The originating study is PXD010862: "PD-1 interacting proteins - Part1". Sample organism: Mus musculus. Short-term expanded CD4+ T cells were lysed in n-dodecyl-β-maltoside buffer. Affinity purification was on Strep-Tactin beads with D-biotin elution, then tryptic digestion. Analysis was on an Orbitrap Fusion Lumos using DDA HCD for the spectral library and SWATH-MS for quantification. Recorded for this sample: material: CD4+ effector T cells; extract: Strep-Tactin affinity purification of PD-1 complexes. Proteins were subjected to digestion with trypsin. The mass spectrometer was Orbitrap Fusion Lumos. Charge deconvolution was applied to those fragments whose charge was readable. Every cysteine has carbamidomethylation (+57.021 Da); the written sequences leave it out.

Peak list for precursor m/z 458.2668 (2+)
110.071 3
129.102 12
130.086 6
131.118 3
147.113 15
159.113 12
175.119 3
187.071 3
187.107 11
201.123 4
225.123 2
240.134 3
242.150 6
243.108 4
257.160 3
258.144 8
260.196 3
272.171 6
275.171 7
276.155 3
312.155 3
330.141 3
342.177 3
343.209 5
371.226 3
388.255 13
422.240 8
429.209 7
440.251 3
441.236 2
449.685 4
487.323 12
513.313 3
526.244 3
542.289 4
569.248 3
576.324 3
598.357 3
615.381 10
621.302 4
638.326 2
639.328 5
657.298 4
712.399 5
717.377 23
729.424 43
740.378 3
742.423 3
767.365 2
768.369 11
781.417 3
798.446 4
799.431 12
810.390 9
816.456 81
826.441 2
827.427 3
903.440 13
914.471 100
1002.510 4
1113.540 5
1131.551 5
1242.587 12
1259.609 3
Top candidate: VSNQVLQK, 99%
Mods: none; Elemental formula: C39H70N12O13; Matched intensity: 49%; Backbone bonds with an ion: 7 of 7
Explained peaks: y1-H2O (129.102) | y1-NH3 (130.086) | y1 (147.113) | a2 (159.113) | b2 (187.107) | int(LQ) (242.150) | int(NQ) (243.108) | y2-H2O (257.160) | y2-NH3 (258.144) | y2 (275.171) | int(SNQ) (330.141) | int(NQV) (342.177) | y3-NH3 (371.226) | y3 (388.255) | b4 (429.209) | y4 (487.323) | y5-NH3 (598.357) | y5 (615.381) | y6-NH3 (712.399) | y6 (729.424) | y7-H2O (798.446) | y7-NH3 (799.431) | y7 (816.456)